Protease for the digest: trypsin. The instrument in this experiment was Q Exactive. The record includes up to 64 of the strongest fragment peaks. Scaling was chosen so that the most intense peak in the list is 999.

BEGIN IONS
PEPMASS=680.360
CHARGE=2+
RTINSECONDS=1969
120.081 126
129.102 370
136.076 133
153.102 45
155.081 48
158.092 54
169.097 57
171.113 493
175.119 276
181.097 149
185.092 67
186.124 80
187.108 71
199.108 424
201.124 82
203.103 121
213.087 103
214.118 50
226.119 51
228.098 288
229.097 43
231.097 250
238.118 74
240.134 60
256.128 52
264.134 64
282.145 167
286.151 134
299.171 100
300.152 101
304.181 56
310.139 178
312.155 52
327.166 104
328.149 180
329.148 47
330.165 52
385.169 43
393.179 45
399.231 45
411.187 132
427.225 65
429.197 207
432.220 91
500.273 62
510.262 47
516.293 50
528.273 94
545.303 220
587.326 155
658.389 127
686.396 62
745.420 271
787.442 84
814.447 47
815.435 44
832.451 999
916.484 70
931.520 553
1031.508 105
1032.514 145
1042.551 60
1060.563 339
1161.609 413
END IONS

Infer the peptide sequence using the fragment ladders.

For the precursor at m/z 680.360 in charge state 2+, the neutral mass is 1358.705 Da.

y ladder, starting at 19.018 for water plus a proton, read from the C-terminus:
y1 175.119: +156.101 = R
y3 432.220: +257.101 = a gap that fits A + W, or E + Q (order open)
y4 545.303: +113.083 = L/I
y5 658.389: +113.086 = L/I
y6 745.420: +87.031 = S
y7 832.451: +87.031 = S
y8 931.520: +99.069 = V
y9 1060.563: +129.043 = E
y10 1161.609: +101.046 = T
Going from the last y ion to the whole peptide (MH+): 198.10 = a gap that fits P + T (order open)

b fragments, read from the N-terminus, starting with one proton (1.007):
b2 199.108: +198.101 = a gap that fits P + T (order open)
b3 300.152: +101.044 = T
b4 429.197: +129.045 = E

Combined: <198.101>TEVSSLL<257.101>R. These steps give only the mass of each gap. L is written for L/I.

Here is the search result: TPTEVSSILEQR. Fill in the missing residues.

The gap of 198.101 is TP, calculated 198.100.
The gap of 257.101 is EQ, calculated 257.101.
Whole peptide: calculated 1358.704 Da, measured 1358.705.

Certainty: confident, 99%
What each peak is:
158.092	y1-17
169.097	VS-18 internal
171.113	a2
175.119	y1
181.097	b2-18
187.108	VS internal
199.108	b2
201.124	SI internal
203.103	TE-28 internal
213.087	TE-18 internal
231.097	TE internal
282.145	b3-18
286.151	y2-17
300.152	b3
310.139	PTE-18 internal
312.155	TEV-18 internal
328.149	PTE internal
330.165	TEV internal
411.187	b4-18
429.197	b4
432.220	y3
545.303	y4
658.389	y5
745.420	y6
814.447	y7-18
832.451	y7
931.520	y8
1042.551	y9-18
1060.563	y9
1161.609	y10